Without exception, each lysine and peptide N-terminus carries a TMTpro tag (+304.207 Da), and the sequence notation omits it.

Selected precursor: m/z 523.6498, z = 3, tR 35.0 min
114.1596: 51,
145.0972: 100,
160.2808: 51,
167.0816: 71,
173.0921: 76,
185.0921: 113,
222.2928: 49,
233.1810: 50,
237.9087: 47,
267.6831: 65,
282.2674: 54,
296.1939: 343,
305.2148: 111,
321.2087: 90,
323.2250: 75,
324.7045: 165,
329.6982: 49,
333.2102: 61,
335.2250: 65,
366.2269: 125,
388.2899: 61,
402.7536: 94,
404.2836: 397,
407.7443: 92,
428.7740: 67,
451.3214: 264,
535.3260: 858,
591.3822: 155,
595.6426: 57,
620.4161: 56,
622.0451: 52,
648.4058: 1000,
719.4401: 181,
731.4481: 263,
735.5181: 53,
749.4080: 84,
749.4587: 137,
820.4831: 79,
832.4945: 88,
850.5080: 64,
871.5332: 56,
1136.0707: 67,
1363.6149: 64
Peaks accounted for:
y1 451.3214
y2²⁺ 267.6831
y3 591.3822
y3²⁺ 296.1939
y4²⁺ 324.7045
y5 719.4401
y6 820.4831
b1 404.2836
b2 535.3260
b3 648.4058
b4 749.4587
b5 850.5080
b4-H2O 731.4481
b5-H2O 832.4945
a3 620.4161
int(TA-CO) 145.0972
int(TA) 173.0921
cleaved tag 305.2148
Candidates:
* VMLTTAGGT[Dehydrated]K, probability 90%
Modified residues: dehydration on T9; Chemical formula: C57[13C]14H123N13[15N]4O19S; Error: +1.4 ppm; From protein: Unconventional myosin-VI (Myo6, Q64331); Location: 394-403; Species: Mus musculus; Neutral mass: 1567.928 Da

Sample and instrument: Sample species: Mus musculus. Sample details: extract: streptavidin-enriched biotinylated proteins; fraction: fraction 2. Proteins were digested with trypsin. Ions fragmented via HCD.